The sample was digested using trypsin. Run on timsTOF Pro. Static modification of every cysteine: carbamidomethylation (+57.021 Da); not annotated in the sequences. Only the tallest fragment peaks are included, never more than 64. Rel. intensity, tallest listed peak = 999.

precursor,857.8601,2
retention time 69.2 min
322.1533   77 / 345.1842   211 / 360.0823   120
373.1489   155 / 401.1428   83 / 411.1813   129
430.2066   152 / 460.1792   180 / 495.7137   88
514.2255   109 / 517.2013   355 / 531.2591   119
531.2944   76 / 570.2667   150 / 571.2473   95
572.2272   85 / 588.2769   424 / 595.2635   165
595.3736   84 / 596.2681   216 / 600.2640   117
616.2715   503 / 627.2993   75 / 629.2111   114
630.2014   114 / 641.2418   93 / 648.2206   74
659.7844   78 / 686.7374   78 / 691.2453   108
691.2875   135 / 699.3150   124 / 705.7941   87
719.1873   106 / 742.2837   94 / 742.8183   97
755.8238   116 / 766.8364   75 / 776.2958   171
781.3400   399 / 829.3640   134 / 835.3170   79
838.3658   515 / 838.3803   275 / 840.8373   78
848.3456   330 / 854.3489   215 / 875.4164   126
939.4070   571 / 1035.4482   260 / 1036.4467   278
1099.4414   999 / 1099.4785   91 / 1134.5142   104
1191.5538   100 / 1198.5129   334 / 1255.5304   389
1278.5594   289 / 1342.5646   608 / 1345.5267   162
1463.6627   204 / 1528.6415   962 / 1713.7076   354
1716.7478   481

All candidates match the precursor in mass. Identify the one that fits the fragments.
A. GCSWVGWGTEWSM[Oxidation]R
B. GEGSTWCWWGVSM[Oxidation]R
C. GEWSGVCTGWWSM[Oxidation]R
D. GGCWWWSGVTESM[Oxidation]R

C, sequence GEWSGVCTGWWSM[Oxidation]R. The b and y ion matches total 3 for A, 3 for B, 15 for C and 2 for D.

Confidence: near certain, 99%
Identified fragments: 322.1533 -> y2; 345.1842 -> y3-CH4SO; 373.1489 -> b3; 430.2066 -> int. WSGV; 460.1792 -> b4; 517.2013 -> b5; 588.2769 -> a6; 595.2635 -> y4; 616.2715 -> b6; 755.8238 -> y12-H2O 2+; 776.2958 -> b7; 781.3400 -> y5; 838.3658 -> y6; 875.4164 -> y7-CH4SO; 939.4070 -> y7; 1035.4482 -> y8-CH4SO; 1036.4467 -> y8-CH4SO isotope; 1099.4414 -> y8; 1134.5142 -> y9-CH4SO; 1198.5129 -> y9; 1255.5304 -> y10; 1278.5594 -> y11-CH4SO; 1342.5646 -> y11; 1528.6415 -> y12